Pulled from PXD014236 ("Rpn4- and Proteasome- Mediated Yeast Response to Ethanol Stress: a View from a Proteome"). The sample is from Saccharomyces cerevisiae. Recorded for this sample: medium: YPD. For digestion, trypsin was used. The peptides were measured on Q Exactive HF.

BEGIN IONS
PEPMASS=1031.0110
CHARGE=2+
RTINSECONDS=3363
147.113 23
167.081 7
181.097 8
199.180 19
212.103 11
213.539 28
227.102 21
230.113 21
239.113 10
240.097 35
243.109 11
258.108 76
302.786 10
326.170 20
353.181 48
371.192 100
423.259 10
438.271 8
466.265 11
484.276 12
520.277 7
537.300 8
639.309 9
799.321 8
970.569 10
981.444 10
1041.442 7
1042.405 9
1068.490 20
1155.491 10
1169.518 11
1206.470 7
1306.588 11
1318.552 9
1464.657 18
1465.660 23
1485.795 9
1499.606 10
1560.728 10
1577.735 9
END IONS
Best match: QELIIGTHTSGEEENYLK
Certainty: 0.99
Lower-ranked matches: none close
Mods: none
Calculated monoisotopic mass: 2060.0062 Da
Error: +0.6 ppm
Matched intensity: 67%
From protein: Histone acetyltransferase type B subunit 2 (HAT2, P39984)
Species: Saccharomyces cerevisiae
Stretches of unproven order: Q1-E2, G6-T7, G11-E14, Y16-L17
Interpreted peaks:
147.113	y1
423.259	y3
537.300	y4
981.444	y8
1068.490	y9
1169.518	y10
1306.588	y11
1464.657	y13
1577.735	y14
258.108	b2
371.192	b3
484.276	b4
520.277	y4-NH3
1560.728	y14-NH3
240.097	b2-H2O
353.181	b3-H2O
466.265	b4-H2O
230.113	a2
239.113	TH internal
1465.660	y13 iso1